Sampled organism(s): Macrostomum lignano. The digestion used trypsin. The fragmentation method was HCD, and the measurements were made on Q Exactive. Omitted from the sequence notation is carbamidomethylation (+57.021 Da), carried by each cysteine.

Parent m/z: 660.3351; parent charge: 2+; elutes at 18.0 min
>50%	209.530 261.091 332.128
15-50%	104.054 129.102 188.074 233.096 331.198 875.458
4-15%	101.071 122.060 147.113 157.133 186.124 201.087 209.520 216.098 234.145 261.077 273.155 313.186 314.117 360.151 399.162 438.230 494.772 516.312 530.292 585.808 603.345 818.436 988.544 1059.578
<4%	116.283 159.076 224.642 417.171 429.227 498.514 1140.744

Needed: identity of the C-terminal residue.
That is lysine (K).

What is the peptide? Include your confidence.
MEALGSQSGKPSK, probability 99%

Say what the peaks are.
- b2, 261.091
- b3, 332.128
- a2, 233.096
- y3, 331.198
- y1-H2O, 129.102
- y9, 875.458
- imm. M, 104.054
- y6, 603.345
- y2, 234.145
- int GSQS, 360.151
- y10, 988.544
- y1, 147.113
- int EA, 201.087
- y11, 1059.578
- y8, 818.436
- int SQ, 216.098
- int SGK, 273.155
- y9²⁺, 438.230
- imm. Q, 101.071
- int GK, 186.124
- y3-H2O, 313.186
- y12-H2O²⁺, 585.808
- y10²⁺, 494.772
- y5, 516.312
- y11²⁺, 530.292
- b3-H2O, 314.117
- y9-H2O²⁺, 429.227

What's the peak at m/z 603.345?
It is y6 at m/z 603.345: the last 6 residues (SGKPSK), charge 1+.

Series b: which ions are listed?
b2 and b3.

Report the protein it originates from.
peptidylprolyl isomerase (A0A1I8I3L9), residues 147 to 159; it is shared, with other genes numbering 7.

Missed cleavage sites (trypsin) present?
Missed cleavages: none.